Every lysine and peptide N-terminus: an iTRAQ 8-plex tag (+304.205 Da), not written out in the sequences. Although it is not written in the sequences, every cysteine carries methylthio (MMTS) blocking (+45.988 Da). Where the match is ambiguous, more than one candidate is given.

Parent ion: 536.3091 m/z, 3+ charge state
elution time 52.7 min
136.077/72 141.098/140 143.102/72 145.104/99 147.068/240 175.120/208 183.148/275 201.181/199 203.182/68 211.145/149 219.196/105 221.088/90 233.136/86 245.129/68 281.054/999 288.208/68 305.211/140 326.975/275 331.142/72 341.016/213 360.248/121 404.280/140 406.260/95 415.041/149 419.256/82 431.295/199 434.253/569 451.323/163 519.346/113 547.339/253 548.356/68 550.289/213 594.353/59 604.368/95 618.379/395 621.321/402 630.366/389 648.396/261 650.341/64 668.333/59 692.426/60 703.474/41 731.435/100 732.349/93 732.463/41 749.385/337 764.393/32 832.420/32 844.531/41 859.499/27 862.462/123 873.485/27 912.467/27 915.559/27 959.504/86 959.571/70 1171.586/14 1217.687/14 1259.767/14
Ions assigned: 175.120 -> y1, 288.208 -> y2, 305.211 -> tag ion, 331.142 -> QAM internal, 406.260 -> a1, 434.253 -> b1, 519.346 -> a2, 547.339 -> b2, 550.289 -> y4, 621.321 -> y5, 630.366 -> b3-H2O, 648.396 -> b3, 732.349 -> y6-NH3, 749.385 -> y6, 862.462 -> y7, 959.504 -> y8
Proposed peptides:
#1 ELTPLQAMMLR (prob. 90%)
Share of listed intensity explained: 39% | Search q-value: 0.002 | Taxon: Homo sapiens | Neutral mass: 1605.905 Da | Stretches of unproven order: none

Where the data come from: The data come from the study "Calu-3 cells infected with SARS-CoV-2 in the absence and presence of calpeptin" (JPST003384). In terms of species, the sample is from Homo sapiens. Sample conditions: strain: Calu-3; material: cells. Proteins were digested with trypsin. MS instrument: TripleTOF 5600.